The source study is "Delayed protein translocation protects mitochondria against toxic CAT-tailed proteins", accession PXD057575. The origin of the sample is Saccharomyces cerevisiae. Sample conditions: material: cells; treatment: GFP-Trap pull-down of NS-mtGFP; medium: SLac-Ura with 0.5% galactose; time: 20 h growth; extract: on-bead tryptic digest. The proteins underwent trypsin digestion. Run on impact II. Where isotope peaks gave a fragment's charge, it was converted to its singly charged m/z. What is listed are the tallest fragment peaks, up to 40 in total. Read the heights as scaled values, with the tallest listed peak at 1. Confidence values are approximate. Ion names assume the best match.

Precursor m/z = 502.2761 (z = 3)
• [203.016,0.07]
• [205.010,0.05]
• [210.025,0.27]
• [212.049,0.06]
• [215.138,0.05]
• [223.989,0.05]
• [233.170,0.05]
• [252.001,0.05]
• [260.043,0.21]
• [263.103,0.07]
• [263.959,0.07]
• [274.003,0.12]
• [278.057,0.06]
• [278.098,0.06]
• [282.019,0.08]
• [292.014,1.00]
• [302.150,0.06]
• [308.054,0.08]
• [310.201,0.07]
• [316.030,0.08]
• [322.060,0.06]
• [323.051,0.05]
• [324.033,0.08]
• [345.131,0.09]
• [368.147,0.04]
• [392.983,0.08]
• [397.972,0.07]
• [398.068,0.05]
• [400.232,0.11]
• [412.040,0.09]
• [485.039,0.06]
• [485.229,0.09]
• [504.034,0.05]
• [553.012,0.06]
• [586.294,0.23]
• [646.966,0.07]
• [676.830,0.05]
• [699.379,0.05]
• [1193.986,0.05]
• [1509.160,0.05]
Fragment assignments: 400.23 -> y_3+, 586.29 -> y_5+, 699.38 -> y_6+
Top candidate: FLVGFELLGEPQR
Match confidence: fairly high
Next best: n/a
PTMs: none | Chemical formula: C71H109N17O19 | Precursor error: -1.4 ppm | Explained intensity: 10% | Bond coverage: 3 of 12 | Protein: Galactose-1-phosphate uridylyltransferase (GAL7, P08431) | Location: 330-342 | Protein's organism: Saccharomyces cerevisiae